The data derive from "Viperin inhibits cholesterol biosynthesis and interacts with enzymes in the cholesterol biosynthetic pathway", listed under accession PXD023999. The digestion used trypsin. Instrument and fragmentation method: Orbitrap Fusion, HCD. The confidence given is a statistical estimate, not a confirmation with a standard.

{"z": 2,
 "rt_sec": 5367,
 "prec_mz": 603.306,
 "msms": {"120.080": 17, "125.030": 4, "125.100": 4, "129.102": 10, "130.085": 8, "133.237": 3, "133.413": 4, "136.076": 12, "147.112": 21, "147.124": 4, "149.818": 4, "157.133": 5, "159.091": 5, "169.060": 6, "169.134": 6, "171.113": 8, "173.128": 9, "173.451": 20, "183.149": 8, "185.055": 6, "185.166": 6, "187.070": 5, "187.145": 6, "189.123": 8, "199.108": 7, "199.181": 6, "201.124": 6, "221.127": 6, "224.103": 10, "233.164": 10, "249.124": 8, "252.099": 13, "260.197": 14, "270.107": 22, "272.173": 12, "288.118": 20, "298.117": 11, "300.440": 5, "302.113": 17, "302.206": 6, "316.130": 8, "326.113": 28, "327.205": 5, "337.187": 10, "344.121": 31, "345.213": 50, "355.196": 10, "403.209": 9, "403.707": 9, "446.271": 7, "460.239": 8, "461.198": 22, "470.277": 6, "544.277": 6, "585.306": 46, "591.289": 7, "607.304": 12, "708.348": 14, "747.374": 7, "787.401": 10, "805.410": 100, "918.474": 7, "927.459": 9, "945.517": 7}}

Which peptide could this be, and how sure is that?
EGTLPTFDPTK (confidence 0.99)

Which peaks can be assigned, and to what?
120.080 = immonium F; 129.102 = y1-H2O; 130.085 = y1-NH3; 147.112 = y1; 169.060 = b2-H2O; 187.070 = b2; 270.107 = b3-H2O; 288.118 = b3; 327.205 = y3-H2O; 345.213 = y3; 403.209 = y7^2; 460.239 = y4; 607.304 = y5; 708.348 = y6; 787.401 = y7-H2O; 805.410 = y7

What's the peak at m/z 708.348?
It is y6 at m/z 708.348: the last 6 residues (TFDPTK), charge 1+.

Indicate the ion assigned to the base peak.
The peak at m/z 805.410 is the ion y7, which here means the last 7 residues (PTFDPTK), charge 1+.

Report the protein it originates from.
P antigen family member 5 (PAGE5, Q96GU1), residues 111 to 121.

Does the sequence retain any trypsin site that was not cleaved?
There are none.